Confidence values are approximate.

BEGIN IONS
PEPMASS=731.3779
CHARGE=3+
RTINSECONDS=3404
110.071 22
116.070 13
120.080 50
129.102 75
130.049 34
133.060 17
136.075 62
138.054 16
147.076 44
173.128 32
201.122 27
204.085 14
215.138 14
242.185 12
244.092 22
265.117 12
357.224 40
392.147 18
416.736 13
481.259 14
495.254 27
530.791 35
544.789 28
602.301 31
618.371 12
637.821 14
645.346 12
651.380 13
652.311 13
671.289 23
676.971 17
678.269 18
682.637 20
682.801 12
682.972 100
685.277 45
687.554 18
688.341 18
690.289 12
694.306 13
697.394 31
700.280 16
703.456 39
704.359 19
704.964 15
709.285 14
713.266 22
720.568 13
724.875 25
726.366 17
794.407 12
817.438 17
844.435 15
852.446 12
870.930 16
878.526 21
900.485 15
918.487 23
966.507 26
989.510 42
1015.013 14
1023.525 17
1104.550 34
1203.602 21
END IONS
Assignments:
918.487 → y8
201.122 → b2 +LS
697.394 → b7
989.510 → b9 +YE
1104.550 → b10 +D
1203.602 → b11 +V
900.485 → y8-H2O
173.128 → a2
120.080 → immonium F
136.075 → immonium Y
Best candidate: LSATLPNYEDVATFLRVDPA
Confidence: about even
Neutral mass: 2191.112 Da

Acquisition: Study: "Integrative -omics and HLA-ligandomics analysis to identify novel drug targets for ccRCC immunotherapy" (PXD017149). The biological material was derived from Homo sapiens. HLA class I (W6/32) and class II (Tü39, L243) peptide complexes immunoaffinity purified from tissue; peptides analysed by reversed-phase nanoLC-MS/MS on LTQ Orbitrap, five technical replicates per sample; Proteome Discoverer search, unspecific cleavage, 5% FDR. Sample details: material: tumor tissue; clinical group: clear cell renal cell carcinoma; extract: HLA class II peptides (Tü39 and L243 immunoprecipitation). Which protease was used? None; the peptides were measured undigested. Mass spectrometer LTQ Orbitrap, fragmentation HCD.